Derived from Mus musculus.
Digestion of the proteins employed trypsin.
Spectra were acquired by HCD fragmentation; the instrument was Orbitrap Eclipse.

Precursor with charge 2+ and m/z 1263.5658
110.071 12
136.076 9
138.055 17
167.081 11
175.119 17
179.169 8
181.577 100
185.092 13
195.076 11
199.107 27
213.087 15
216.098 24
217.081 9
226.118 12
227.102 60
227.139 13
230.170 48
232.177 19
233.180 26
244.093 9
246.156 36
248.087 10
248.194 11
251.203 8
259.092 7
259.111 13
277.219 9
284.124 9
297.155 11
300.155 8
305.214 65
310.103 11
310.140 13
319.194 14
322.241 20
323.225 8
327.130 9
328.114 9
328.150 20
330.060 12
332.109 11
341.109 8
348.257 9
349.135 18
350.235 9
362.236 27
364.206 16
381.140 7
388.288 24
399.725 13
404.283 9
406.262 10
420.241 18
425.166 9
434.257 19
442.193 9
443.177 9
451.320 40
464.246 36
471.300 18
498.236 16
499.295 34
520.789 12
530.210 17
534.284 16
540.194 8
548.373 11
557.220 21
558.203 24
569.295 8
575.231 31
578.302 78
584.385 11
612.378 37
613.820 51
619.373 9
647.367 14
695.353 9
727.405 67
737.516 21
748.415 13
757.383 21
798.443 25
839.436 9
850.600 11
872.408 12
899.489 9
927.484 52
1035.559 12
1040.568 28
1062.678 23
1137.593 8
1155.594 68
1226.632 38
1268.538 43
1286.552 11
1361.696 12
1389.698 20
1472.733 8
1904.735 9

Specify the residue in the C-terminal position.
Aspartate [D].

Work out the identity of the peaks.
{"y2": 248.087, "y3": 349.135, "y5": 575.231, "b1": 362.236, "b2": 499.295, "b3": 612.378, "b4": 727.405, "b5": 798.443, "b6": 927.484, "b7": 1040.568, "b8": 1155.594, "b9": 1226.632, "b10": 1389.698, "b10^2": 695.353, "y3-NH3": 332.109, "y5-H2O": 557.220, "y5-NH3": 558.203, "b8-H2O": 1137.593, "b11-CH4SO": 1472.733, "a2": 471.300, "a3": 584.385, "a6": 899.489, "a10": 1361.696, "int. LDA": 300.155, "int. PET-H2O": 310.140, "int. PET": 328.150, "int. QTDP": 442.193, "int. TDPE": 443.177, "imm(H)": 110.071, "imm(Y)": 136.076, "whole tag": 305.214}

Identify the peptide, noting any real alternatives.
#1 [TMTpro]-GHLDAELDAYM[Oxidation]AQTDPETND, probability 0.99

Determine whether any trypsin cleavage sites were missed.
The peptide contains none.